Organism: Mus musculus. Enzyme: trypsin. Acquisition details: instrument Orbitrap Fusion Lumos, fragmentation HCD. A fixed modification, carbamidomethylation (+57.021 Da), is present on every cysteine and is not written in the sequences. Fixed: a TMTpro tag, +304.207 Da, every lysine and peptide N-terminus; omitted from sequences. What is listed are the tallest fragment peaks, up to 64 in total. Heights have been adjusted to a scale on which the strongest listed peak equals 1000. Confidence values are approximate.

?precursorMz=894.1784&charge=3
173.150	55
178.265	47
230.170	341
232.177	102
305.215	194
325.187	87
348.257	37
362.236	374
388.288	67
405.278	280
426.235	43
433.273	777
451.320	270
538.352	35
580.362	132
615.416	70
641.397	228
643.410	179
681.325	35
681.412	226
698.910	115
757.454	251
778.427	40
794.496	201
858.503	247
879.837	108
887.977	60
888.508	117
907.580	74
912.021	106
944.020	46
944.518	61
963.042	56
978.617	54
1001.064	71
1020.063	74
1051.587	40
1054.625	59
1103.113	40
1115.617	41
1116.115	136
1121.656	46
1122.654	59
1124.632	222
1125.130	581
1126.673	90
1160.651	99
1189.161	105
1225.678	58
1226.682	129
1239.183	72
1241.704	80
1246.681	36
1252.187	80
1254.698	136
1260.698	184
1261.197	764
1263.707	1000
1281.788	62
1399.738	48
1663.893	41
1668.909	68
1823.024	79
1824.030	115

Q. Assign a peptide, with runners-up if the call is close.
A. GAPLNTPVTEDRFAILTEK
Confidence in the match: 99%
Runners-up: -

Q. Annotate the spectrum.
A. {"451.320": "y1", "580.362": "y2", "681.412": "y3", "794.496": "y4", "907.580": "y5", "978.617": "y6", "1281.788": "y8", "641.397": "y8²⁺", "698.910": "y9²⁺", "1823.024": "y13", "912.021": "y13²⁺", "1124.632": "y17²⁺", "362.236": "b1", "433.273": "b2", "643.410": "b4", "757.454": "b5", "858.503": "b6", "1054.625": "b8", "1399.738": "b11", "778.427": "b12²⁺", "944.020": "b15²⁺", "1115.617": "b18²⁺", "1116.115": "y17-NH3²⁺", "405.278": "a2", "615.416": "a4", "888.508": "precursor-NH3³⁺", "325.187": "internal PLN", "426.235": "internal PLNT", "305.215": "cleaved tag", "944.518": "b15²⁺ M+1", "1125.130": "y17²⁺ M+1", "1824.030": "y13 M+1"}

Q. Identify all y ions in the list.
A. y1, y2, y3, y4, y5, y6, y8, y9, y13 and y17.

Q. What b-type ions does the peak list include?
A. b1, b2, b4, b5, b6, b8, b11, b12, b15 and b18.

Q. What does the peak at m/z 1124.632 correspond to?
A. That's y17²⁺ at m/z 1124.632, in other words the last 17 residues (PLNTPVTEDRFAILTEK), charge 2+.